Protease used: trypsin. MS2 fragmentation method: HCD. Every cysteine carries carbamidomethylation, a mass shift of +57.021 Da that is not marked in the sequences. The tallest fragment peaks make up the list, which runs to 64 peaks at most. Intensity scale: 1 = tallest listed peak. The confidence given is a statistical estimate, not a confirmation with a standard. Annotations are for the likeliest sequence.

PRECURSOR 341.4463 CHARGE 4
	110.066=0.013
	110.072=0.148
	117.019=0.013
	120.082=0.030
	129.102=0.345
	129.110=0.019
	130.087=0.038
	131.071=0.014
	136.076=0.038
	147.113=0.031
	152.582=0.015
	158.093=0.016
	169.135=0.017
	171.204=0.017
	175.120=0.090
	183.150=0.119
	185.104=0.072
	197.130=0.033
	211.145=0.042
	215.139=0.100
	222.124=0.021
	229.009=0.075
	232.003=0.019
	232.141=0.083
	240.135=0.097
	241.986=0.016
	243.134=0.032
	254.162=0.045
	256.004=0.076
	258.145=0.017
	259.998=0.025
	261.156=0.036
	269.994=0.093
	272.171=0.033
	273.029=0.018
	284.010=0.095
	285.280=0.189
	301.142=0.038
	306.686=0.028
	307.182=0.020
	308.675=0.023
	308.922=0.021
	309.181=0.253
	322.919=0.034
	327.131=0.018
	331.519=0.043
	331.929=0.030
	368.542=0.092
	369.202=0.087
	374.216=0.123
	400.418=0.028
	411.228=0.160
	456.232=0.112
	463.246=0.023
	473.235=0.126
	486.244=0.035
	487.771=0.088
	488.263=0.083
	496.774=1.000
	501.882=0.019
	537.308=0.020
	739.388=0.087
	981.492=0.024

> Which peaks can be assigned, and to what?
175.120 → y1
232.141 → y2
369.202 → y3
185.104 → y3(2+)
456.232 → y4
739.388 → y7
496.774 → y9(2+)
331.519 → y9(3+)
374.216 → y10(3+)
243.134 → b2
158.093 → y1-17
487.771 → y9-18(2+)
488.263 → y9-17(2+)
215.139 → a2
240.135 → internal EK-18
254.162 → internal PR
258.145 → internal EK
110.072 → imm(H)

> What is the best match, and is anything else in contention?
LEKPRPSVSHGR
ID confidence: very strong, 99%

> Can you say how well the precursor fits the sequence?
The calculated m/z comes out at 341.4455, for an error of +2.4 ppm.

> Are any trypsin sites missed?
No missed cleavages.

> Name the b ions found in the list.
b2.

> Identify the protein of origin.
Outer dynein arm-docking complex subunit 2 (ODAD2, Q5T2S8), residues 397 to 408.